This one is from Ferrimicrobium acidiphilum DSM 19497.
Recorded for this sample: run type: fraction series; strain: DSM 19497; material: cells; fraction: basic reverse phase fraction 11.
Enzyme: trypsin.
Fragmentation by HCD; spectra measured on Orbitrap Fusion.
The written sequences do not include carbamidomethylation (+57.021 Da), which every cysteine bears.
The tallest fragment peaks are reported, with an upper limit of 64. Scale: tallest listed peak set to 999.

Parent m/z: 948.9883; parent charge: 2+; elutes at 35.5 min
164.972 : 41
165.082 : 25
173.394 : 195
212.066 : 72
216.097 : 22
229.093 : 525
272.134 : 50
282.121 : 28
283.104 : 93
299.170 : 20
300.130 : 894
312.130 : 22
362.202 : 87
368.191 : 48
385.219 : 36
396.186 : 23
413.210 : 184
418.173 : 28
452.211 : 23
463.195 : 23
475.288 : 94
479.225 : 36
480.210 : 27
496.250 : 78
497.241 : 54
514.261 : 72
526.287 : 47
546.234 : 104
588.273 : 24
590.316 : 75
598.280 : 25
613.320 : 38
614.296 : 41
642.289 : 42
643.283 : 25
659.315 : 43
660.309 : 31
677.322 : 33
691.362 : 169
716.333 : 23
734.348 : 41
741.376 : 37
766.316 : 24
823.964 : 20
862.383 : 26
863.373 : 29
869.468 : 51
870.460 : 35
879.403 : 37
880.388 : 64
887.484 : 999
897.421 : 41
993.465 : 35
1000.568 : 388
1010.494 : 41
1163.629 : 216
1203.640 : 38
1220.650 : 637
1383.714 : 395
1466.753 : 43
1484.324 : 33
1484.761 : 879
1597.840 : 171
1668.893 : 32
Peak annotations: {"212.07": "b2-17", "216.10": "int(SQ)", "229.09": "b2", "272.13": "a3", "282.12": "b3-18", "283.10": "b3-17", "299.17": "int(NAI)", "300.13": "b3", "362.20": "y3", "385.22": "a4", "396.19": "b4-17", "413.21": "b4", "475.29": "y4", "496.25": "b5-18", "497.24": "b5-17", "514.26": "b5", "526.29": "int(PVTDL)", "590.32": "y5", "613.32": "int(PVTDLS)", "659.32": "b6-18", "677.32": "b6", "691.36": "y6", "716.33": "b7-18", "734.35": "b7", "869.47": "y8-18", "870.46": "y8-17", "879.40": "b8-18", "880.39": "b8-17", "887.48": "y8", "897.42": "b8", "993.47": "b9-17", "1000.57": "y9", "1010.49": "b9", "1163.63": "y10", "1203.64": "y11-17", "1220.65": "y11", "1383.71": "y12", "1466.75": "y13-18", "1484.76": "y13", "1597.84": "y14", "1668.89": "y15"}
Suggested sequence: NNAITYGYLPVTDLSQK - 99%
Modifications: none
Chemical formula: C85H133N21O28
Calculated monoisotopic mass: 1895.9629 Da
Mass error: -0.4 ppm
Protein match: Periplasmic oligopeptide-binding protein (oppA, A0A0D8FXN5)
Protein positions: 316-332
Organism: Ferrimicrobium acidiphilum
Termini: one end was not made by the enzyme